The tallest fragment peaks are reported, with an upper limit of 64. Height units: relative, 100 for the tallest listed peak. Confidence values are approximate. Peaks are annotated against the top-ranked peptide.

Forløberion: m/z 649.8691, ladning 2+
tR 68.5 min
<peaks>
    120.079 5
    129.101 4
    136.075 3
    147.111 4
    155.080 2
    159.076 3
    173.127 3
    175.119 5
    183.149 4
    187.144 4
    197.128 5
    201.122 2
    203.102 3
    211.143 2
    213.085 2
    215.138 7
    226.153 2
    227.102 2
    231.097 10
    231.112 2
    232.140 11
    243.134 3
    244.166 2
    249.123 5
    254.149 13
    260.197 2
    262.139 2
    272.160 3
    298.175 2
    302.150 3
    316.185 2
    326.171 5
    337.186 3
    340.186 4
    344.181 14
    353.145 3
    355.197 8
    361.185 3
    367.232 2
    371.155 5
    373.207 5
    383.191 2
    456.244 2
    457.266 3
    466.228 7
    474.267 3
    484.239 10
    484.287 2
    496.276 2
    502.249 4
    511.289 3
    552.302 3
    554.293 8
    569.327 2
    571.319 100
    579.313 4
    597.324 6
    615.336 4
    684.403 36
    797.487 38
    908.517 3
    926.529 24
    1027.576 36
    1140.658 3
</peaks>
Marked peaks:
ion	m/z
y1	175.119
y2	232.140
y3	361.185
y4	474.267
y5	571.319
y6	684.403
y7	797.487
y8	926.529
y9	1027.576
y10	1140.658
b2	159.076
b3	272.160
b4	373.207
b5	502.249
b6	615.336
y5-NH3	554.293
y8-H2O	908.517
b3-H2O	254.149
b4-H2O	355.197
b5-H2O	484.239
b6-H2O	597.324
a3	244.166
internal IP-CO	183.149
internal TI-CO	187.144
internal TI-H2O	197.128
internal TE-CO	203.102
internal IP	211.143
internal TE-H2O	213.085
internal TI	215.138
internal TE	231.097
internal EL	243.134
internal TIT-H2O	298.175
internal TIT	316.185
internal ITE-H2O	326.171
internal PIE	340.186
internal ITE	344.181
internal ITEL	457.266
Potential peptides:
1. GTITELIPIEGR (99%)
Calculated monoisotopic mass: 1297.7242 Da
Precursor error: -0.4 ppm
Share of listed intensity explained: 83%
Backbone bonds with an ion: 10 of 11
From protein: RING finger protein 17 (RNF17, Q9BXT8)
Location: 483-494
Measured neutral mass: 1297.724 Da
Order taken from the database: G1-T2

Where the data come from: organism=Homo sapiens. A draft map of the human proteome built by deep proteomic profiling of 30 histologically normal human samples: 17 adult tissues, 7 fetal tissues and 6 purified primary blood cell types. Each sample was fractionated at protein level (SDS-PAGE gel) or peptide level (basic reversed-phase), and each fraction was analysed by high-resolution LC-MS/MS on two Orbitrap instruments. The sample: clinical group: histologically normal; time: adult; material: testis; extract: basic reversed-phase peptide fractionation; method: basic reversed-phase fractionation, LTQ Orbitrap Elite; fraction: 13. Digestion: trypsin. The method of fragmentation was HCD.